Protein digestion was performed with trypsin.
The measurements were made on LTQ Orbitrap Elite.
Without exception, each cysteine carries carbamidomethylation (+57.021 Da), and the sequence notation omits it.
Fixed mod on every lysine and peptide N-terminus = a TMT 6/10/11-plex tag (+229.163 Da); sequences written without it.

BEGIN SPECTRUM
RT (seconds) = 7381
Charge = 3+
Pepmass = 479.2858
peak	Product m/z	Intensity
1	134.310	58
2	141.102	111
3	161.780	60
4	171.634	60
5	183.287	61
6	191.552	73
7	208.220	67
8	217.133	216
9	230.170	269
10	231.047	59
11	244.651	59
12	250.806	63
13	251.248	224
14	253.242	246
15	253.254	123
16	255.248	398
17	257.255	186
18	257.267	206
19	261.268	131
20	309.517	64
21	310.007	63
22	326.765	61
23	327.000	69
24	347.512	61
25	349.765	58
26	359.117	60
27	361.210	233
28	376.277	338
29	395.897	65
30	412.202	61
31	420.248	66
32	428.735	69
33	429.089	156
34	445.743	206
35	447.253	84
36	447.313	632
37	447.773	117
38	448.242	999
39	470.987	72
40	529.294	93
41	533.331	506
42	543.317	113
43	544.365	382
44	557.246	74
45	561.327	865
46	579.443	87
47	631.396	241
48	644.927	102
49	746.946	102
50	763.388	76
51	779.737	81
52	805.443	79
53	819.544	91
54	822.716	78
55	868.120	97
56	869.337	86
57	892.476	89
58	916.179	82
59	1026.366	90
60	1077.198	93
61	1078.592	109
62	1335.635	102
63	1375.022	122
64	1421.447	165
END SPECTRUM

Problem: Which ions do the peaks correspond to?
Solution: intact tag = 230.170, b1 = 361.210, y1 = 376.277, a2 = 420.248, y2 = 447.313, b2 = 448.242, a3 = 533.331, b3-H2O = 543.317, y3 = 544.365, b3 = 561.327, y4 = 631.396, b5 = 805.443, b6 = 892.476

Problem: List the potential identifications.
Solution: MSIPFSPAK (prob. 99%)

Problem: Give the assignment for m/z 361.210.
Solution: What appears at m/z 361.210 is b1, namely the first residue (M), charge 1+.

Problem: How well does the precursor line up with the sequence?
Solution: Expected m/z 479.2843; deviation +3.1 ppm.

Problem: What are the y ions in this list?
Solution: y1, y2, y3 and y4.